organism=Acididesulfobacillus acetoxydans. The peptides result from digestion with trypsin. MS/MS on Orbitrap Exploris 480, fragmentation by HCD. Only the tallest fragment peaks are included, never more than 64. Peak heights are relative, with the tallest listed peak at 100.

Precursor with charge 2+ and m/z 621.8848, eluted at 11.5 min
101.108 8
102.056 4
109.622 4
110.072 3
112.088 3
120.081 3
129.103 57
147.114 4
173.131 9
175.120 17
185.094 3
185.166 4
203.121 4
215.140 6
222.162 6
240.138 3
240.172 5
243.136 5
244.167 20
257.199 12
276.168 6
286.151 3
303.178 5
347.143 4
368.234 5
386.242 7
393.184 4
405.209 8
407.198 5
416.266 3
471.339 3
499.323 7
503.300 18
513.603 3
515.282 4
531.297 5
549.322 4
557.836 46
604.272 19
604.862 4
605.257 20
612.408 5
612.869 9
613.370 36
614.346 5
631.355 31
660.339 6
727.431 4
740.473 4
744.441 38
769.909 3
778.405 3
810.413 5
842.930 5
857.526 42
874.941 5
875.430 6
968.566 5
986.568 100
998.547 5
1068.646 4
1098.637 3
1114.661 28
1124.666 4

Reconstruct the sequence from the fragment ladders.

The precursor ion (m/z 621.8848, charge 2+) has a neutral mass of 1241.755 Da.

y ions in order from the C-terminus, measured from water plus a proton (19.018):
y1 175.120: +156.102 = R
y2 303.178: +128.058 = Q
y3 416.266: +113.088 = L/I
y4 503.300: +87.034 = S
y5 631.355: +128.055 = Q
y6 744.441: +113.086 = L/I
y7 857.526: +113.085 = L/I
y8 986.568: +129.042 = E
y9 1114.661: +128.093 = K
Difference between MH+ and the last y ion: 128.10 = K

b series, reading in from the N-terminus, initial value a proton (1.007):
b2 257.199: +256.192 = a mass that would fit K + K
b3 386.242: +129.043 = E
b4 499.323: +113.081 = L/I
b5 612.408: +113.085 = L/I
b6 740.473: +128.065 = Q
b? 1068.646: +328.173 = residues not identified by this step
Subtract the last b ion from the whole peptide (MH+, less water): 156.11 = R

The match is KKELLQSLQR (calculated mass 1241.746 Da). The steps do not tell L from I, so the letters chosen there are not shown by the ladders.

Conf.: 99%
Marked peaks: 175.120 (y1); 303.178 (y2); 416.266 (y3); 503.300 (y4); 631.355 (y5); 744.441 (y6); 857.526 (y7); 986.568 (y8); 1114.661 (y9); 557.836 (y9 2+); 257.199 (b2); 386.242 (b3); 499.323 (b4); 612.408 (b5); 740.473 (b6); 1068.646 (b9); 286.151 (y2-NH3); 968.566 (y8-H2O); 549.322 (y9-NH3 2+); 240.172 (b2-NH3); 368.234 (b3-H2O); 101.108 (a1); 613.370 (p-NH3 2+); 215.140 (internal EL-CO); 243.136 (internal EL); 102.056 (imm E); 112.088 (imm R-NH3)